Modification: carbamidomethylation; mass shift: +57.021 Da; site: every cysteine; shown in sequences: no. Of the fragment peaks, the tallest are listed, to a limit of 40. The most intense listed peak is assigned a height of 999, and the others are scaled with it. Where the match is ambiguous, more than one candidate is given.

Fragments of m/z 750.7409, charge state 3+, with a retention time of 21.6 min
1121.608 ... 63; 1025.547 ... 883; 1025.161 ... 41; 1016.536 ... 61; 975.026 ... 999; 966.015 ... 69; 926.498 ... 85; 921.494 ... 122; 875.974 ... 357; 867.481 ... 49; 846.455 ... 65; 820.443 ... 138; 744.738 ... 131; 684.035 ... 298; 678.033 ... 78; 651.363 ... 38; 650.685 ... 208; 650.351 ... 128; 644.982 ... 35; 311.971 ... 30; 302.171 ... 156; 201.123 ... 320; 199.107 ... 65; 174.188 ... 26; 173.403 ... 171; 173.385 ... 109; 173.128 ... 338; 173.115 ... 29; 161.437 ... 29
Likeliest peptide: TVTPTPTTTTKTVTPTATTTTK
Certainty: 0.90
Matched intensity: 86%; Bond coverage: 7 of 21; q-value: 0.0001; Organism: Ferrimicrobium acidiphilum; Neutral mass: 2249.201 Da; Stretches of unproven order: T1-V2, P6-K11, T12-V13, P15-K22
Fragment ions: 173.128: a2 | 199.107: int TP | 201.123: b2 | 302.171: b3 | 650.351: y19^3 | 650.685: y19^3+i | 684.035: y20^3 | 744.738: p-18^3 | 820.443: y8 | 875.974: y17^2 | 921.494: y9 | 926.498: y18^2 | 966.015: y19-18^2 | 975.026: y19^2 | 1016.536: y20-18^2 | 1025.547: y20^2 | 1121.608: y11

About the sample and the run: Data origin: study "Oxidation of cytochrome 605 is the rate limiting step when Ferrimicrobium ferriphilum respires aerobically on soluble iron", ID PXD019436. The origin of the sample is Ferrimicrobium acidiphilum DSM 19497. The sample: run type: fraction series; strain: DSM 19497; material: cells; fraction: basic reverse phase fraction 06. The proteins had been digested by trypsin. Data were collected with HCD fragmentation on Orbitrap Fusion.